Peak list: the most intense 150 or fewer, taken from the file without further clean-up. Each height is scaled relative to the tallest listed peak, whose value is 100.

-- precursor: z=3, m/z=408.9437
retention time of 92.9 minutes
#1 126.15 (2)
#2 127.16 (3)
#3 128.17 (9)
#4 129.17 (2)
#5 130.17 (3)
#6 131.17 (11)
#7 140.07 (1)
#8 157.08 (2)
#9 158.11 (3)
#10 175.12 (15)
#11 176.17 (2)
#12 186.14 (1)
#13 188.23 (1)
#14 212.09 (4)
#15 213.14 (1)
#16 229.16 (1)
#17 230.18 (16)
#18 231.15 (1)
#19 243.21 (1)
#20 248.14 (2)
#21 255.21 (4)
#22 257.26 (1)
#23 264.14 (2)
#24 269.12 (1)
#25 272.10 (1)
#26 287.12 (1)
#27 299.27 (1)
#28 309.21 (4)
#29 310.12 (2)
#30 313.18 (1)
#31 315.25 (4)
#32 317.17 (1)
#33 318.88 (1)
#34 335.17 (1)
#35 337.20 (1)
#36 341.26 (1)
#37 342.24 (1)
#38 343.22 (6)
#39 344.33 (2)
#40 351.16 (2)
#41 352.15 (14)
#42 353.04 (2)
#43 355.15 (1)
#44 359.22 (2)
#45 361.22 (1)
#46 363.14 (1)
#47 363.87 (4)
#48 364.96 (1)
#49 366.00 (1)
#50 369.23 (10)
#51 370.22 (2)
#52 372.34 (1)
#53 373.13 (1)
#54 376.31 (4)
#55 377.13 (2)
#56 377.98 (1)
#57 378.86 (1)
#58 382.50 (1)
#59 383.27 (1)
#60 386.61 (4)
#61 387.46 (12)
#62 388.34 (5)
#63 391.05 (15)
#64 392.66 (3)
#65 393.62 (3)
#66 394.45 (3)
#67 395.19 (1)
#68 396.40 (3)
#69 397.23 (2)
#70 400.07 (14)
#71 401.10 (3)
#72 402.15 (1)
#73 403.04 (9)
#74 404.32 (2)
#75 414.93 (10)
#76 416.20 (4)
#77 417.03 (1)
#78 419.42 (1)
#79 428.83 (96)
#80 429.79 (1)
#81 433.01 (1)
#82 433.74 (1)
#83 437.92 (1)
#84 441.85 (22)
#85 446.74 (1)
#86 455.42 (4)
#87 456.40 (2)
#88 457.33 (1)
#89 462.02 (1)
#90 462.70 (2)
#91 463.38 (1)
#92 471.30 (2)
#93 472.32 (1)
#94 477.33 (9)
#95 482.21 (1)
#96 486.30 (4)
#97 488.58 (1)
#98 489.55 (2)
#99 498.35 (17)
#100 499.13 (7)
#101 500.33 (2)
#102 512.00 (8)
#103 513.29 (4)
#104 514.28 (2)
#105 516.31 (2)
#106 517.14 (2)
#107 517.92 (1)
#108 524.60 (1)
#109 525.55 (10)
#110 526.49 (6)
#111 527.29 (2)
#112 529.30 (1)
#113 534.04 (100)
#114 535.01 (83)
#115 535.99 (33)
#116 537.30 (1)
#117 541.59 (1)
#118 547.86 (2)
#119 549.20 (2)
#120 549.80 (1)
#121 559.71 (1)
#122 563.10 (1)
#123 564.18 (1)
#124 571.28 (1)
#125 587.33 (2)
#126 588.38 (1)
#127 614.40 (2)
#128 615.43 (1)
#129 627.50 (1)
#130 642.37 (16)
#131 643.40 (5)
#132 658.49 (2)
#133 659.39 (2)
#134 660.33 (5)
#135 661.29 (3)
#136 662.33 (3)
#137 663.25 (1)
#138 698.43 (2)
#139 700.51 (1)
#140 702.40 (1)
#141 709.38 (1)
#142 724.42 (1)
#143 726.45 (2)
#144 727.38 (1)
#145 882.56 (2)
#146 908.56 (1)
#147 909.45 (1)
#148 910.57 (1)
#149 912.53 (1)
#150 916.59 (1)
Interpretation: (+229.16)-IGVK(+229.16)PPR
Reliability: 99%
Mods: a TMT 6/10/11-plex tag on the N-terminus and a TMT 6/10/11-plex tag on K4
Elemental formula: C51[13C]8H103N13[15N]2O12
Bond coverage: 5 of 6
Taxon: Rattus norvegicus
Termini: one end was not made by the enzyme
Order taken from the database: G2-V3
Fragment annotation: y_1-H2O at 157.08, y_1-NH3 at 158.11, y_1 at 175.12, a_1 at 315.25, b_1 at 343.22, y_3-H2O at 351.16, y_3-NH3 at 352.15, y_3-NH3+i at 353.04, y_4^2 at 363.87, y_3 at 369.23, y_3+i at 370.22, p-H2O^3 at 403.04, b_4^2 at 428.83, y_6^2 at 441.85, b_5^2 at 477.33

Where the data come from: Sample from Rattus norvegicus. enzyme=trypsin. Fragmentation by CID; spectra measured on Orbitrap Fusion Lumos. Fragments were measured at unit resolution, so match them within 0.5 m/z.